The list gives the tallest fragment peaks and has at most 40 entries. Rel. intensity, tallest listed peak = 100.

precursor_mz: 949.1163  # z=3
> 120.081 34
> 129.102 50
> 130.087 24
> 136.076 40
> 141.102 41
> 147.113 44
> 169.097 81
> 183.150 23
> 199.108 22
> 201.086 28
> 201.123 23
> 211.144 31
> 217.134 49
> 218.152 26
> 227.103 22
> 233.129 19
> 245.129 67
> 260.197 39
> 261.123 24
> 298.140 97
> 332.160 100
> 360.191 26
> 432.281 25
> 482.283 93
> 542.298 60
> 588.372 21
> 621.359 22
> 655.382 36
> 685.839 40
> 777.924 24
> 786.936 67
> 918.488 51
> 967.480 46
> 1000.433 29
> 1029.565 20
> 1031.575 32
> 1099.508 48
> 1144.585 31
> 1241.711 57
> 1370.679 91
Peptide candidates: {"EAFGGIEAASSSAPAEPEDNEDVQAIIK": "tentative"}
Fragment assignments:
* 147.113 = y1
* 260.197 = y2
* 1029.565 = y9
* 1144.585 = y10
* 1370.679 = y12
* 685.839 = y12++
* 201.086 = b2
* 129.102 = y1-H2O
* 130.087 = y1-NH3
* 298.140 = PAE internal
* 120.081 = immonium F

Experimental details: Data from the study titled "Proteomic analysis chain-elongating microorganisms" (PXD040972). Sample details: organism: Clostridium kluyveri-dominated enrichment culture; material: cell pellet; medium: mineral medium. Cleavage enzyme: trypsin. The measurements used Q Exactive as the mass spectrometer and HCD for fragmentation.